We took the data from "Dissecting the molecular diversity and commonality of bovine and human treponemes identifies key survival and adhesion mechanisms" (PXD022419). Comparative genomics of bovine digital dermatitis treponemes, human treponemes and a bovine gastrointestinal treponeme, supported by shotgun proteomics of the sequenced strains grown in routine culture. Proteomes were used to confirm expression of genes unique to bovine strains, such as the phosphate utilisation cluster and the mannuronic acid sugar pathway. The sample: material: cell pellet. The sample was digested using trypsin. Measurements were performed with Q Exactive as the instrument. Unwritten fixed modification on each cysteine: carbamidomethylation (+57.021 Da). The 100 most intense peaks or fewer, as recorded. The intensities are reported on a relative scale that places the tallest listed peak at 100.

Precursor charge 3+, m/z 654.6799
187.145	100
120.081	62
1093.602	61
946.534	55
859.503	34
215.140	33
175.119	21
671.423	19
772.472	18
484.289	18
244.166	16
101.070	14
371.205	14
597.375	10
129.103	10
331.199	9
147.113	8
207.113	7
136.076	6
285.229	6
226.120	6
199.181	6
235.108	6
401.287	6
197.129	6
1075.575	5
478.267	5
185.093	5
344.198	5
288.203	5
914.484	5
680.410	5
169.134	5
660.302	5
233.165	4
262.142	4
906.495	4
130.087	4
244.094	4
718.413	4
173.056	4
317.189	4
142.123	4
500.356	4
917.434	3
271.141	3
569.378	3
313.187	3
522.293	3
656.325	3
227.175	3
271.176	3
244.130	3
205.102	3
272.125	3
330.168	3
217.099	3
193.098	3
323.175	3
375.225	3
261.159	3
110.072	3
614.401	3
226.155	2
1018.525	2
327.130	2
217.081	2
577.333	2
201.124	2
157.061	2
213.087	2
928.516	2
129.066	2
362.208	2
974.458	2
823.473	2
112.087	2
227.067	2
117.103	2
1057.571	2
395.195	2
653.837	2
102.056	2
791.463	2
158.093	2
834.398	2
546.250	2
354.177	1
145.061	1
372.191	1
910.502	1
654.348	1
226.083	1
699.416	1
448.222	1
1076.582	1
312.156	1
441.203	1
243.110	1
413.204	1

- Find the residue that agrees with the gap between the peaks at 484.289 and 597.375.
  That is a gap of 113.086, so it matches leucine or isoleucine (L/I) (residue mass 113.084).

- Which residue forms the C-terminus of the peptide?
  K, lysine.

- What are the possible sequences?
  * RVDIITTDSNEPVFLDK: almost certain

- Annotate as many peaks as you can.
  m/z 102.056: imm. E
m/z 112.087: imm. R-NH3
m/z 120.081: b2-NH3++
m/z 129.103: y1-H2O
m/z 130.087: y1-NH3
m/z 147.113: y1
m/z 244.130: y2-H2O
m/z 262.142: y2
m/z 354.177: b3-NH3
m/z 371.205: b3
m/z 375.225: y3
m/z 484.289: b4
m/z 522.293: y4
m/z 569.378: a5
m/z 597.375: b5
m/z 680.410: b6-H2O
m/z 718.413: y6
Further peaks fit a co-eluting peptide: TLFSSTGNVIIR, 2+, precursor 654.37. Ions: y1 175.119, b2 215.140, y2 288.203, b3 362.208, y3 401.287, y4 500.356, y5 614.401, y6 671.423, y7 772.472, y8 859.503, y9 946.534, y10 1093.602